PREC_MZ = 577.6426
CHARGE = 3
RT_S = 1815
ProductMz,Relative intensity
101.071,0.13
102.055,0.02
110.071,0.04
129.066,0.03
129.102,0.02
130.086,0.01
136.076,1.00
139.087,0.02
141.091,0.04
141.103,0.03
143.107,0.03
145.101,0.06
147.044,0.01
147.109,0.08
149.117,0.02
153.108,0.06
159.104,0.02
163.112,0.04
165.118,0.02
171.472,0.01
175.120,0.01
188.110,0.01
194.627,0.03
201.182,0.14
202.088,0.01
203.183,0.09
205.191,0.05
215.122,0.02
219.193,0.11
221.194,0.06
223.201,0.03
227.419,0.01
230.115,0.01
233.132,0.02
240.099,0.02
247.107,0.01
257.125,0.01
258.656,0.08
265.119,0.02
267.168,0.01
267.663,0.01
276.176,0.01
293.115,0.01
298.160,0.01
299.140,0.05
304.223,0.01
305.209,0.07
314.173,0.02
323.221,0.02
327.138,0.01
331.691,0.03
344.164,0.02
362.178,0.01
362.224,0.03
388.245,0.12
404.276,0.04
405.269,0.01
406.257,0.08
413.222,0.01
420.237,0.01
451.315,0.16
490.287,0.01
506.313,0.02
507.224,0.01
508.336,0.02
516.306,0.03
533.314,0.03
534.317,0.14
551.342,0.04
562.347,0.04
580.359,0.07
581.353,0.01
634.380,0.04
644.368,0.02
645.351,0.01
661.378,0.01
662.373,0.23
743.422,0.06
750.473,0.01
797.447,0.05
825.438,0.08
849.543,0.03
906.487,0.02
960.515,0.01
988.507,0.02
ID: (itraq8)-TQQYYYEK(itraq8) - 0.99
Modified residues: an iTRAQ 8-plex tag on the N-terminus and an iTRAQ 8-plex tag on K8
Formula: C66[13C]14H119N17[15N]2O23
Calculated monoisotopic mass: 1729.9137 Da
Mass error: -4.4 ppm
Cleavages seen: 7 of 7
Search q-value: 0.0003
Observed mass: 1729.906 Da
Stretches of unproven order: none
Annotated peaks: Y immonium 136.076, b3 662.373, y1 451.315, b2 534.317, Q immonium 101.071, b4 825.438, b1 406.257, y2 580.359, tag ion 305.209, y3 743.422, a4 797.447, a3 634.380, y2-H2O 562.347, b2-H2O 516.306, b3-H2O 644.368, E immonium 102.055, y4 906.487, b5 988.507, b3-NH3 645.351, int. QQ 257.125

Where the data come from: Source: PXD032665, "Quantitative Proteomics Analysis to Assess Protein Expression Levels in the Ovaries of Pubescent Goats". Sample source (organism): Capra hircus. Recorded for this sample: strain: Anhui white goat; material: ovary; itraq mix: prepubertal and pubertal ovaries. The digestion used trypsin. The instrument used was Q Exactive HF.